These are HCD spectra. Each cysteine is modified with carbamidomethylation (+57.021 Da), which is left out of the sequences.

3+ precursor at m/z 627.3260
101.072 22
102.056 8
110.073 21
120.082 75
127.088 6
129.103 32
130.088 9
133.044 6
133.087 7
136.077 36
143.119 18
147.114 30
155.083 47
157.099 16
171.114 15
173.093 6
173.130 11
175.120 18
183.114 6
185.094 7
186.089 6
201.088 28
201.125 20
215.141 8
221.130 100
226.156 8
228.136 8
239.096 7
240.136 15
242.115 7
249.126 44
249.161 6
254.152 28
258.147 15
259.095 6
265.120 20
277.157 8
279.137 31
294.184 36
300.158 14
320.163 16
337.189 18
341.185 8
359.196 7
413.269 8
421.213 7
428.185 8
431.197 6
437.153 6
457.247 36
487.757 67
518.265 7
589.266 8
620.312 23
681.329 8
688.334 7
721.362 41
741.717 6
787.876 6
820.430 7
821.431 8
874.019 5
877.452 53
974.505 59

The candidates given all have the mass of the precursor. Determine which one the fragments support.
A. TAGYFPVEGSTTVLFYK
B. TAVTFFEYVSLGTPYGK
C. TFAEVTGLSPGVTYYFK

Best fit: C
The number of matched b and y ions is 3 for A, 2 for B and 11 for C.

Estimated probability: 99%
Annotation: 102.056 [E immonium]; 120.082 [F immonium]; 127.088 [int PG-CO]; 129.103 [y1-H2O]; 130.088 [y1-NH3]; 136.077 [Y immonium]; 143.119 [int GL-CO]; 147.114 [y1]; 155.083 [int PG]; 157.099 [int GV]; 171.114 [int GL]; 173.093 [int AE-CO]; 173.130 [int VT-CO]; 183.114 [int VT-H2O]; 185.094 [int SP]; 201.088 [int AE]; 201.125 [int VT]; 221.130 [a2]; 240.136 [int VTG-H2O]; 242.115 [int SPG]; 249.126 [b2]; 254.152 [int PGV]; 258.147 [int VTG]; 265.120 [int TY]; 277.157 [y2-NH3]; 294.184 [y2]; 300.158 [int AEV]; 320.163 [b3]; 341.185 [int SPGV]; 359.196 [int TGLS]; 421.213 [int GVTY]; 428.185 [int TYY]; 431.197 [b4-H2O]; 457.247 [y3]; 487.757 [y8^2+]; 518.265 [int PGVTY]; 620.312 [y4]; 681.329 [int PGVTYY]; 688.334 [b7-H2O]; 721.362 [y5]; 820.430 [y6]; 821.431 [y6 13C]; 877.452 [y7]; 974.505 [y8]